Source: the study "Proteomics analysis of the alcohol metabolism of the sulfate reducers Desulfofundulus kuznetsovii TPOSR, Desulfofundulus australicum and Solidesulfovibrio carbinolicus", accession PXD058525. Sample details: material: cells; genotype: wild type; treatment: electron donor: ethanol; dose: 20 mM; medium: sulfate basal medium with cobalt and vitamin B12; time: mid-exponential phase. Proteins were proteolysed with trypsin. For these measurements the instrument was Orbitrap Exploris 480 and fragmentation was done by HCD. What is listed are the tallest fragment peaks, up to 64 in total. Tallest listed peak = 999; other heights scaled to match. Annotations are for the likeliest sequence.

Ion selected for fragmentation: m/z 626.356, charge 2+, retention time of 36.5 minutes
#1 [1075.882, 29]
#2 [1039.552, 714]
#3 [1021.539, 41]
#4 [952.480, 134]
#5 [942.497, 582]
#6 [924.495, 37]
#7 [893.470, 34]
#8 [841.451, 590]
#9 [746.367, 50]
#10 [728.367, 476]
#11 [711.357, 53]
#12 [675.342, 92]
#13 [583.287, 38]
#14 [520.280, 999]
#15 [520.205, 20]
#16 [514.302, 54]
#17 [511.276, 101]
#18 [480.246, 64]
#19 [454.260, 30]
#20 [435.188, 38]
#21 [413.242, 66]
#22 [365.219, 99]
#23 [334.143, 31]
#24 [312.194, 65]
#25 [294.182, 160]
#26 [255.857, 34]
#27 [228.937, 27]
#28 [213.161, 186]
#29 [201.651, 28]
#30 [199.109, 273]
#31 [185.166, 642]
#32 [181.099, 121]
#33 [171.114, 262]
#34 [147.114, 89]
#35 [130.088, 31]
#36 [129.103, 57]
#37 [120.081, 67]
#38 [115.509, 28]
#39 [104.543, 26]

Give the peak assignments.
y(1): 147.114
y(2): 294.182
y(3): 365.219
y(4): 480.246
y(6): 728.367
y(7): 841.451
y(8): 942.497
y(9): 1039.552
y(9)++: 520.280
b(2): 213.161
y(1)-H2O: 129.103
y(1)-NH3: 130.088
y(8)-H2O: 924.495
y(9)-H2O: 1021.539
y(9)-H2O++: 511.276
a(2): 185.166
PT-CO internal: 171.114
PT-H2O internal: 181.099
PT internal: 199.109
IPT internal: 312.194
FDA internal: 334.143
PTLT internal: 413.242
TFDA internal: 435.188
PTLTFD internal: 675.342
imm(F): 120.081

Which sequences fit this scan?
VIPTLTFDAFK
Estimated confidence: secure

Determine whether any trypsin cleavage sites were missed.
No, none.

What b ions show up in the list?
b2.

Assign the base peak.
For m/z 520.280, the assignment is y(9)++: the last 9 residues (PTLTFDAFK), charge 2+.